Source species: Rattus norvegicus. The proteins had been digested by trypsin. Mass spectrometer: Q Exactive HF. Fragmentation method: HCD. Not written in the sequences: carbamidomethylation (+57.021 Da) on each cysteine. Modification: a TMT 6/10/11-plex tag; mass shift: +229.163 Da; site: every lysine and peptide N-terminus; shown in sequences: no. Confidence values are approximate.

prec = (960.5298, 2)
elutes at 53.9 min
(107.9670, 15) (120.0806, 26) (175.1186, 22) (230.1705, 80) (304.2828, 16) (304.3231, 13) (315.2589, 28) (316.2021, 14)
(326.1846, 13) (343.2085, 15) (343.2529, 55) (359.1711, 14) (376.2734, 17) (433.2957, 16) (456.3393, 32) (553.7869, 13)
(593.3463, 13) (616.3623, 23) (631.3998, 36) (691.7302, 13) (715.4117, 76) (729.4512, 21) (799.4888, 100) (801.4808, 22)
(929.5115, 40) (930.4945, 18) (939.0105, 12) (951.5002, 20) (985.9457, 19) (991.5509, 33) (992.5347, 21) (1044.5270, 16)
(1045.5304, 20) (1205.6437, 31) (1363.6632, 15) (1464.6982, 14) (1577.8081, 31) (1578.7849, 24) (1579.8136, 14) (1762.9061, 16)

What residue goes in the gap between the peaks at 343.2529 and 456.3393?
The gap comes to 113.0864. The residue that fits is leucine or isoleucine (L/I), residue mass 113.0841.

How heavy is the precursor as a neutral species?
The expression (m/z − 1.00728) × 2 evaluates to 1919.045 Da.

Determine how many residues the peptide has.
Length: 15 residues.

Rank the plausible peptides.
#1 ILCLFDVDGTLTPAR (confidence 99%)

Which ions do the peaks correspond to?
120.0806 is Imm-F, 175.1186 is y1+, 230.1705 is whole tag, 315.2589 is a1+, 326.1846 is y3-NH3+, 343.2085 is y3+, 343.2529 is b1+, 456.3393 is b2+, 616.3623 is b3+, 715.4117 is y7+, 729.4512 is b4+, 929.5115 is y9+, 991.5509 is b6+, 1044.5270 is y10+, 1045.5304 is y10+ isotope, 1205.6437 is b8+, 1464.6982 is y13+, 1577.8081 is y14+

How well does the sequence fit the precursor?
From the calculated m/z, 960.5267, an error of +3.2 ppm follows.